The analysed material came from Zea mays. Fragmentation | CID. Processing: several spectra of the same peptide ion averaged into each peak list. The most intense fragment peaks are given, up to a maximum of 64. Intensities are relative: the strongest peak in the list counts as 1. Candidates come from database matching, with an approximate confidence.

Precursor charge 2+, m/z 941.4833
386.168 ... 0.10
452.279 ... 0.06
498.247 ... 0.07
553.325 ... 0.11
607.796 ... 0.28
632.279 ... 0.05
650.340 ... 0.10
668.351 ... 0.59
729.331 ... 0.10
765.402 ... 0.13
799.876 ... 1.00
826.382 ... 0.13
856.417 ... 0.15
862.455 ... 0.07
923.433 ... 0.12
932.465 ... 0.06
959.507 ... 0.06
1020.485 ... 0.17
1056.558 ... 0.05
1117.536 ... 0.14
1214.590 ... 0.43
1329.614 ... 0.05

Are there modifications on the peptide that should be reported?
No.

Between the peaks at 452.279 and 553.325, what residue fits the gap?
Measured gap 101.046 versus residue mass 101.048: a match to threonine (T).

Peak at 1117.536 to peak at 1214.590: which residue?
It works out to 97.054, which fits proline (P) (residue mass 97.053).

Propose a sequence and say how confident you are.
1) AVIPATDPPPPPPPADDSK: 0.99

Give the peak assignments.
452.279 → b5
553.325 → b6
607.796 → y12^2+
632.279 → y6
650.340 → b7-H2O
668.351 → b7
729.331 → y7
765.402 → b8
799.876 → y16^2+
826.382 → y8
856.417 → y17^2+
862.455 → b9
923.433 → y9
932.465 → precursor-H2O^2+
959.507 → b10
1020.485 → y10
1056.558 → b11
1117.536 → y11
1214.590 → y12
1329.614 → y13

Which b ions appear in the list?
b5, b6, b7, b8, b9, b10 and b11.

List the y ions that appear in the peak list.
y6, y7, y8, y9, y10, y11, y12, y13, y16 and y17.

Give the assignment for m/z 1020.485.
That's y10 at m/z 1020.485, in other words the last 10 residues (PPPPPADDSK), charge 1+.

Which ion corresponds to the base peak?
Peak m/z 799.876 -> y16^2+: the last 16 residues (PATDPPPPPPPADDSK), charge 2+.